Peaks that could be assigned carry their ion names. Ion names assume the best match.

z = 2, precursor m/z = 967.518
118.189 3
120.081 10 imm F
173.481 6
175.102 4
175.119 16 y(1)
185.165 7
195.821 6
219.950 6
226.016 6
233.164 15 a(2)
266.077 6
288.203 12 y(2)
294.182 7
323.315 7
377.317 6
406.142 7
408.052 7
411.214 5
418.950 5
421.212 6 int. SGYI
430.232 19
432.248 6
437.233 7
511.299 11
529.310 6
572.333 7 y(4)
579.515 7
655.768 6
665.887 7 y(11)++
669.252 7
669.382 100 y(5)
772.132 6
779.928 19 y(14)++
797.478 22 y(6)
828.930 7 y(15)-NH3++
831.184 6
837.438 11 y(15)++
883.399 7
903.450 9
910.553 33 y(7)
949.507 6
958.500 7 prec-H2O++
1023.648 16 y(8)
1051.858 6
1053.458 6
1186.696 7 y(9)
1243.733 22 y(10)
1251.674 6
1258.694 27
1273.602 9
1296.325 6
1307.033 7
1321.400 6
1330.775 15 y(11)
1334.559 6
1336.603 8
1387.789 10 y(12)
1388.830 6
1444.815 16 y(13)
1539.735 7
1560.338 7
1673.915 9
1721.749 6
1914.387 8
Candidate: FLDNGGSGYILKPHFLR
Posterior probability: 99%
Not ruled out: none
Formula: C91H136N24O23; Calculated mass: 1933.0210 Da; Intensity explained: 53%; Bond coverage: 14 of 16; Residues the ladder does not order: F1-L2, H14-F15

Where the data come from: Fragment ions were generated by HCD. These are synthetic peptides, not a digest.